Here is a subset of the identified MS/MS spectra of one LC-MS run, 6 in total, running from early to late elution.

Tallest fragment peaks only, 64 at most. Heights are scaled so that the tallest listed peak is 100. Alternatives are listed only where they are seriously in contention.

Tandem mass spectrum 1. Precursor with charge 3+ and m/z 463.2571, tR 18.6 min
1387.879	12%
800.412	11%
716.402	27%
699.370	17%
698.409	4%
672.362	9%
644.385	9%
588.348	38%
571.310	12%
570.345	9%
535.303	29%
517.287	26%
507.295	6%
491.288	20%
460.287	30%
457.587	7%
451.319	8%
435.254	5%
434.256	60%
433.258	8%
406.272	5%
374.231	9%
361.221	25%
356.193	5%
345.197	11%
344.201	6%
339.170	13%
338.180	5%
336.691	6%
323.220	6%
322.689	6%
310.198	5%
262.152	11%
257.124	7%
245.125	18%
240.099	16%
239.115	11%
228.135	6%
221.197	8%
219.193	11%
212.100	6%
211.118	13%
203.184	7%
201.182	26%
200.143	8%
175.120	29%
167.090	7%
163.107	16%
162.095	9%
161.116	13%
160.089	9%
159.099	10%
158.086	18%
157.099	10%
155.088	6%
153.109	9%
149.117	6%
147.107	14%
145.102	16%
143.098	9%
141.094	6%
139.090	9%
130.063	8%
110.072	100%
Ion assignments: 175.12 y1; 262.15 y2; 361.22 y3; 460.29 y4; 588.35 y5; 716.40 y6; 434.26 b1; 535.30 b2; 672.36 b3; 800.41 b4; 245.13 y2-NH3; 570.35 y5-H2O; 699.37 y6-NH3; 517.29 b2-H2O; 457.59 precursor-NH3+++; 211.12 int(TH-CO); 228.14 int(QV); 239.12 int(TH); 257.12 int(QQ); 356.19 int(QQV); 110.07 immonium H
Call: [iTRAQ8plex]-ETHQQVVSR (99%)
Stretches of unproven order: none

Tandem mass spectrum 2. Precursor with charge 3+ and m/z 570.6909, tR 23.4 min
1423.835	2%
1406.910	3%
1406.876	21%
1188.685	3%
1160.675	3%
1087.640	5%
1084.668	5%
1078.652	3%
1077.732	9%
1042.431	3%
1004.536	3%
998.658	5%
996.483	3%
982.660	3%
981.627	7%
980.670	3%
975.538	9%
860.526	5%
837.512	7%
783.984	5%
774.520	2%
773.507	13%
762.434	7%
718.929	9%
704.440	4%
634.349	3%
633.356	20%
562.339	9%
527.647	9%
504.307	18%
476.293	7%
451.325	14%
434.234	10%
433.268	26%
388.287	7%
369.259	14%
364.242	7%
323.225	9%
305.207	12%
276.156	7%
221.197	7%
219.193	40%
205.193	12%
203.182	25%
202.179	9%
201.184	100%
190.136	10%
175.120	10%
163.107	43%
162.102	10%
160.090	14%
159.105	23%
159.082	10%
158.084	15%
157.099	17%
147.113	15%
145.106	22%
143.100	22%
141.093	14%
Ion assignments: 451.33 y1; 980.67 y3; 1077.73 y4; 433.27 b1; 504.31 b2; 633.36 b3
Call: [iTRAQ8plex]-QAEPPK[iTRAQ8plex]K[iTRAQ8plex] (90%)
Stretches of unproven order: P5-K6

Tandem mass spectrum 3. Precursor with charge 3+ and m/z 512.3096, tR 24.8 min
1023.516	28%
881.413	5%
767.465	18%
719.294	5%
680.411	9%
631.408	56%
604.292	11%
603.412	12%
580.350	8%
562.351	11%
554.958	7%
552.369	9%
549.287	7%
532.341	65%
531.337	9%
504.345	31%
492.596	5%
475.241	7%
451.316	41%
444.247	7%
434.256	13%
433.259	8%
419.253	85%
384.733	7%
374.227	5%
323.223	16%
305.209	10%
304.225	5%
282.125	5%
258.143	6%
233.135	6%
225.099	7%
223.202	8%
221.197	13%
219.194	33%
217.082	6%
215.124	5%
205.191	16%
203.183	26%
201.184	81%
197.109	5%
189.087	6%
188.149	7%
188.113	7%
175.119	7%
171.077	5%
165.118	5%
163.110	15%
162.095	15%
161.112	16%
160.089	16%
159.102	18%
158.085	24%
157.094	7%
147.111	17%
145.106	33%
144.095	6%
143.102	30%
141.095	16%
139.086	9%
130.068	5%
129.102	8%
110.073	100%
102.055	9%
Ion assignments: 451.32 y1; 552.37 y2; 680.41 y4; 767.47 y5; 419.25 b1; 532.34 b2; 631.41 b3; 384.73 b4++; 444.25 y6-NH3++; 504.35 a2; 603.41 a3; 225.10 int(HS); 110.07 immonium H; 305.21 cleaved tag
Call: [iTRAQ8plex]-NLVHSGATK[iTRAQ8plex] (99%)
Stretches of unproven order: G6-A7

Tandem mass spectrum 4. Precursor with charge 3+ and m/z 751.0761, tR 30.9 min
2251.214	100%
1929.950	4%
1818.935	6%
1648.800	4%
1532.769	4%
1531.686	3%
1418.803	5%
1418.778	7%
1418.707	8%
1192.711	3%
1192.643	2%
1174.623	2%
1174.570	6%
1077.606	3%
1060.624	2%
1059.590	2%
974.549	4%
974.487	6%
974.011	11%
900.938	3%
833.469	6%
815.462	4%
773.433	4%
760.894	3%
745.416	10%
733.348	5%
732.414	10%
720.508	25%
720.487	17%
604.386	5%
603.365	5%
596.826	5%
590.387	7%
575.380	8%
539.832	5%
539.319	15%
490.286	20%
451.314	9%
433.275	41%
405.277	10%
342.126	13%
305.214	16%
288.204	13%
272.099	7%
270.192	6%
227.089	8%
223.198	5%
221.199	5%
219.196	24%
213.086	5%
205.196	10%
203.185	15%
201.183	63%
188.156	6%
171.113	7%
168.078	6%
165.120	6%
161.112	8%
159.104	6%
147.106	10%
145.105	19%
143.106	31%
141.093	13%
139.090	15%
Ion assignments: 451.31 y1; 720.51 y3; 1077.61 y6; 539.32 y6++; 1192.64 y7; 596.83 y7++; 1418.78 y9; 1648.80 y11; 1818.94 y13; 433.28 b1; 490.29 b2; 603.37 b3; 732.41 b4; 833.47 b5; 1174.57 b8; 1531.69 b11; 900.94 b13++; 590.39 y2-NH3; 1059.59 y6-H2O; 1060.62 y6-NH3; 1174.62 y7-H2O; 815.46 b5-H2O; 405.28 a1; 575.38 a3; 342.13 int(PED)
Call: [iTRAQ8plex]-QGIETPEDQNDLRK[iTRAQ8plex] (99%)
Stretches of unproven order: P6-E7, Q9-D11, L12-R13

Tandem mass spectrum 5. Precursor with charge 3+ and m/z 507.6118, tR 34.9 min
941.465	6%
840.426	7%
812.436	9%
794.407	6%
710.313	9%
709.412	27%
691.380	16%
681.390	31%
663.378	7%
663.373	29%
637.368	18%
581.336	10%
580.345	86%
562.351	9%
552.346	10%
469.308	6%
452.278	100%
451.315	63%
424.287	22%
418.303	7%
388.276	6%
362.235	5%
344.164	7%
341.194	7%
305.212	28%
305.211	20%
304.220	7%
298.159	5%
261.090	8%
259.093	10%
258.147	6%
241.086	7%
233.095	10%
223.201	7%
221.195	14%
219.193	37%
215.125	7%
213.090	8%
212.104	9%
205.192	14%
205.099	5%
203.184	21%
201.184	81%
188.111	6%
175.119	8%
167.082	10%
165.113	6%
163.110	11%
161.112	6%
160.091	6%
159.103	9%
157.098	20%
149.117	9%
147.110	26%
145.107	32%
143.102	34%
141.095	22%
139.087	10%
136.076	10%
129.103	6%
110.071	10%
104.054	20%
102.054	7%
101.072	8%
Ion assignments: 451.32 y1; 709.41 y3; 452.28 b1; 580.35 b2; 681.39 b3; 812.44 b4; 941.47 b5; 562.35 y2-H2O; 691.38 y3-H2O; 663.38 b3-H2O; 794.41 b4-H2O; 424.29 a1; 552.35 a2; 101.07 immonium Q; 102.05 immonium E; 104.05 immonium M; 305.21 cleaved tag
Call: [iTRAQ8plex]-FQTMEEK[iTRAQ8plex] (99%)
Stretches of unproven order: none

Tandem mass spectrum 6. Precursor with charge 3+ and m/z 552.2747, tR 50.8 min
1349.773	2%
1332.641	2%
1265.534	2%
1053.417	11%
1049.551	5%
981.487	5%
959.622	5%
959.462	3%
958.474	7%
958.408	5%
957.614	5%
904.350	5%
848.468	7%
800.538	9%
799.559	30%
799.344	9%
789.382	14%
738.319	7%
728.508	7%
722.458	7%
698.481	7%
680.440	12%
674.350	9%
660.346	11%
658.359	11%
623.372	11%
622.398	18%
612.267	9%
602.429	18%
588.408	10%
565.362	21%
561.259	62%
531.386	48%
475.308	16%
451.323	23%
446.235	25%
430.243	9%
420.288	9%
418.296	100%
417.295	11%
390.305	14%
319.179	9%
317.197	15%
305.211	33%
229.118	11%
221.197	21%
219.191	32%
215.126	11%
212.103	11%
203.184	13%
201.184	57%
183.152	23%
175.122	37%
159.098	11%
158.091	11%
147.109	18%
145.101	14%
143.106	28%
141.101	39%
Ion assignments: 175.12 y1; 317.20 y3; 159.10 y3++; 446.24 y4; 561.26 y5; 674.35 y6; 789.38 y7; 1053.42 y9; 418.30 b1; 531.39 b2; 602.43 b3; 981.49 b6; 158.09 y1-NH3; 390.31 a1
Call: [iTRAQ8plex]-ILAC[Methylthio]DDLDEAAR (99%)
Stretches of unproven order: C4-D5

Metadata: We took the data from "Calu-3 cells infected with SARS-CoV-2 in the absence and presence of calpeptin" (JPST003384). Taxon: Homo sapiens. Experimental condition: strain: Calu-3; material: cells. The proteins were cleaved with trypsin. Acquisition was done on TripleTOF 5600.